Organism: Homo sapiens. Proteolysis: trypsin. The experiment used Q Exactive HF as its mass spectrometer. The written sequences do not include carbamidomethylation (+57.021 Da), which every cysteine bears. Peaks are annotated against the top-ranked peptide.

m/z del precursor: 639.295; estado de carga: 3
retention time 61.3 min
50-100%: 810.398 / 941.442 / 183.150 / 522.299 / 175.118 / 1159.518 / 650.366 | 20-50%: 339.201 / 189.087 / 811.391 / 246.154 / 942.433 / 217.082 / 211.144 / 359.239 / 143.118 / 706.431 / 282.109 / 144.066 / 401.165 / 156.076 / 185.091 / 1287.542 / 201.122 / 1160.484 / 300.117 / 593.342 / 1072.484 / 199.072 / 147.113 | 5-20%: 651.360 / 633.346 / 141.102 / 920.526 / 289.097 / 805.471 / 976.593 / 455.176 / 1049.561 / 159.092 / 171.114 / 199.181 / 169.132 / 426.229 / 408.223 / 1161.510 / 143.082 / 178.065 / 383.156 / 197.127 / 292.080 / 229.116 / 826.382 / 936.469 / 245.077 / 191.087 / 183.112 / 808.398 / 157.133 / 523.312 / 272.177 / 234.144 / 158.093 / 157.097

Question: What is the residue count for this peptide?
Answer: Peptide length = 16 residues.

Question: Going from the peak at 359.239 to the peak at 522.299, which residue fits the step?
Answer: The difference is 163.060, which corresponds to tyrosine (Y), residue mass 163.063.

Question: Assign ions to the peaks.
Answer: y1 (175.118), y2 (246.154), y3 (359.239), y4 (522.299), y5 (650.366), y6 (810.398), y7 (941.442), y8 (1072.484), y9 (1159.518), y10 (1287.542), b2 (217.082), y1-NH3 (158.093), y5-NH3 (633.346), b2-H2O (199.072), b3-H2O (300.117), b4-H2O (401.165), b8-H2O (826.382), a2 (189.087), internal PI-CO (183.150), internal PI (211.144), internal CQ (289.097), internal MC (292.080), internal PIQ (339.201)

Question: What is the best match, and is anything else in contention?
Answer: DTTTPIQSMMCQYLAR - confident, 99%

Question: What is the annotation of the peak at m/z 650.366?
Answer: What appears at m/z 650.366 is y5, namely the last 5 residues (QYLAR), charge 1+.

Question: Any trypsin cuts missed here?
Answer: None present.

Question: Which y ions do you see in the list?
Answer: y1, y2, y3, y4, y5, y6, y7, y8, y9 and y10.

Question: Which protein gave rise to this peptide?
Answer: Glycodelin (PAEP, P09466), residues 127 to 142.